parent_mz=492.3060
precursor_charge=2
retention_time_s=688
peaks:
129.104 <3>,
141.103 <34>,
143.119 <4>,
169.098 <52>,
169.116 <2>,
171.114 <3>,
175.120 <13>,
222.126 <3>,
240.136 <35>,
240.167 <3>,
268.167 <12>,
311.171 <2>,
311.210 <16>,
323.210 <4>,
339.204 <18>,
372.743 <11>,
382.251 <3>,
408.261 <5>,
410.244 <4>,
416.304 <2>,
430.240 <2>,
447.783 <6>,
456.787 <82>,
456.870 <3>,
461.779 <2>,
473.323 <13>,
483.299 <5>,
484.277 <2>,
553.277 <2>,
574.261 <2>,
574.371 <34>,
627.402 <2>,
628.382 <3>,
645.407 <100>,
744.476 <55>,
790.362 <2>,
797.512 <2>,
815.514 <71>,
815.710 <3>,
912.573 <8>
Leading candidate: APAVATGIKR
Match confidence: almost certain
Chemical formula: C43H78N14O12; Precursor error: +5.2 ppm; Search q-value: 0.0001; Protein match: 2-oxoglutarate ferredoxin oxidoreductase subunit beta (SAMN02745219_02231, A0A1M6I7J2); Location: 72-81; Observed mass: 982.597 Da; Stretches of unproven order: I8-K9
Fragment annotation:
ion	m/z
y(6)	645.407
y(9)^2	456.787
y(8)	815.514
y(7)	744.476
b(2)	169.098
b(3)	240.136
a(2)	141.103
y(5)	574.371
b(4)	339.204
a(4)	311.210
y(1)	175.120
y(4)	473.323
PAV internal	268.167
y(7)^2	372.743
y(9)	912.573
y(9)-18^2	447.783
y(8)^2	408.261
p-18^2	483.299
AV-28 internal	143.119
y(6)^2	323.210
b(5)	410.244
b(3)-18	222.126
AV internal	171.114
y(6)-17	628.382
y(3)	416.304
y(6)-18	627.402

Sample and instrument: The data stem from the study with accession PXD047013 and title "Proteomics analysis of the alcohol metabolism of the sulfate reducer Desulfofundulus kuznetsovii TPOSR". Sample origin: Desulfofundulus sp. TPOSR. Sample conditions: strain: TPOSR (DSM 110707); genome: GCF_011393055.1; material: cells; treatment: lactate (20 mM) as electron donor; time: mid-exponential phase. Enzyme: trypsin. Data were collected with HCD fragmentation on Orbitrap Exploris 480.